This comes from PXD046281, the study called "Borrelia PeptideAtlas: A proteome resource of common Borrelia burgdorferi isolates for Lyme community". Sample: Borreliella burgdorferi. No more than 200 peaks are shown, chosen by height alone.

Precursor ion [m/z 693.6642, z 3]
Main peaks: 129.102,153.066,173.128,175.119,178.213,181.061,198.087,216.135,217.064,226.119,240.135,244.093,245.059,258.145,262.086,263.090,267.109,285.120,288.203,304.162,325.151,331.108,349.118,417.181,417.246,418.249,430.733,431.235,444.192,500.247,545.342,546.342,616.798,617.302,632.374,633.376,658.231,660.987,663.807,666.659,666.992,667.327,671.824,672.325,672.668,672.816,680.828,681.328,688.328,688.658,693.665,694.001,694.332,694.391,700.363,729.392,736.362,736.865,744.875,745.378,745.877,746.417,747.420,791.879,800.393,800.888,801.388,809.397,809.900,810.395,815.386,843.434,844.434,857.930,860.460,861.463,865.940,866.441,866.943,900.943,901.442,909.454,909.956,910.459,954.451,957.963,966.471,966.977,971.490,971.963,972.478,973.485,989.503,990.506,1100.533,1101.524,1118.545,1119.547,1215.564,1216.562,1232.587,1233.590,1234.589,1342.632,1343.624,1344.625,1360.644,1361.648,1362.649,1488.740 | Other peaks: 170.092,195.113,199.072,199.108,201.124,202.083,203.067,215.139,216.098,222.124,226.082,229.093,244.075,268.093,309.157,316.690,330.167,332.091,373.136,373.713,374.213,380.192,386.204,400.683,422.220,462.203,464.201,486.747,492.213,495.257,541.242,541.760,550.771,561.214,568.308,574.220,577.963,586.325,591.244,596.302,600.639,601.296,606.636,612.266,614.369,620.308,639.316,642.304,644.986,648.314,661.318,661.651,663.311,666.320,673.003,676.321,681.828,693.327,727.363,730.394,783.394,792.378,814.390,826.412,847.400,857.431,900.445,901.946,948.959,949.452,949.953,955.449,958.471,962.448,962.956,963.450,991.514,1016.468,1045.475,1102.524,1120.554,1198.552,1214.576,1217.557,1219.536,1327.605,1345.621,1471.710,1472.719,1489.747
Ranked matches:
1. M[Oxidation]NSLEKQNEENNSKLER | confident
Modifications: oxidation on M1
Calculated mass: 2077.9698 Da
Precursor error: +0.4 ppm
Bond coverage: 16 of 16
Precursor neutral mass: 2077.971 Da
Identified fragments: y7 860.460 | y8 989.503 | b2 262.086 | y10 1232.587 | y5 632.374 | y3 417.246 | y6 746.417 | y1 175.119 | y10 isotope 1233.590 | y15^2 isotope 909.956 | y12^2 744.875 | y9 1118.545 | y7 isotope 861.463 | y4 545.342 | internal-EK-H2O 240.135 | y12^2 isotope 745.378 | precursor-CH4SO^3 672.325 | y11 1360.644 | y8 isotope 990.506 | b3 349.118 | y8-NH3 972.478 | y13^2 809.397 | precursor^3 2nd isotope 694.332 | y7-NH3 843.434 | y15^2 909.454 | y11-NH3 1343.624 | y2 304.162 | y15-NH3^2 900.943 | precursor-CH4SO^3 isotope 672.668 | precursor^3 isotope 694.001 | precursor^3 693.665 | y11 isotope 1361.648 | b2-CH4SO 198.087 | y9 isotope 1119.547 | y14^2 isotope 866.441 | y12-NH3^2 736.362 | y13-H2O^2 2nd isotope 801.388 | y15^2 2nd isotope 910.459 | y13-H2O^2 isotope 800.888 | b2-NH3 245.059 | y15-NH3^2 isotope 901.442 | y13-H2O^2 800.393 | internal-SL-CO 173.128 | y14^2 865.940 | y10^2 616.798 | y16^2 isotope 966.977 | y13^2 isotope 809.900 | y10-NH3 1215.564 | y5 isotope 633.376 | y11-H2O^2 671.824 | y10^2 isotope 617.302 | b3-CH4SO 285.120 | y6-NH3 729.392 | y11-NH3 isotope 1344.625 | y7^2 430.733 | y12-NH3^2 isotope 736.865 | y9-NH3 1101.524 | y7-NH3 isotope 844.434 | y12^2 2nd isotope 745.877 | y16^2 966.471 | b3-H2O 331.108 | y8-H2O 971.490 | y11^2 680.828 | y6 isotope 747.420 | y3 isotope 418.249 | y14^2 2nd isotope 866.943 | y10-NH3 isotope 1216.562 | b4-H2O 444.192 | y10 2nd isotope 1234.589 | y7^2 isotope 431.235 | y11^2 isotope 681.328 | internal-EKQN 500.247 | y9-H2O 1100.533 | y12 1488.740 | y16-NH3^2 957.963 | internal-NE 244.093 | internal-SK 216.135 | b2 isotope 263.090 | y11 2nd isotope 1362.649 | y11-H2O 1342.632 | internal-EK 258.145 | y8-NH3 isotope 973.485 | y4 isotope 546.342 | y14-NH3^2 isotope 857.930 | y13^2 2nd isotope 810.395 | y9-H2O^2 550.771 | y12-NH3 1471.710 | y15-H2O^2 900.445 | y15^3 606.636 | y16-NH3^2 isotope 958.471 | b5 591.244 | internal-SL 201.124 | y6^2 373.713 | internal-SLE 330.167 | y12 isotope 1489.747 | y8 2nd isotope 991.514 | internal-NE-H2O 226.082 | y7-NH3^2 422.220 | y15-NH3^2 2nd isotope 901.946 | b7-CH4SO 783.394 | y9-NH3 isotope 1102.524 | y10-H2O 1214.576 | y9 2nd isotope 1120.554 | b5-NH3 574.220 | precursor-CH4SO^3 2nd isotope 673.003 | internal-NN 229.093 | b2-H2O 244.075 | y12-NH3 isotope 1472.719 | internal-NS 202.083 | y14-NH3^2 857.431 | internal-EKQ 386.204 | y6-NH3 isotope 730.394 | b7 847.400 | b4 462.203 | y11-NH3 2nd isotope 1345.621 | y6^2 isotope 374.213 | y8^2 495.257 | b3-NH3 332.091 | y11^2 2nd isotope 681.828 | y5^2 316.690 | y5-H2O 614.369 | b10 1219.536 | y8-NH3^2 486.747 | y10-NH3 2nd isotope 1217.557 | internal-NE-CO 216.098 | internal-NEE 373.136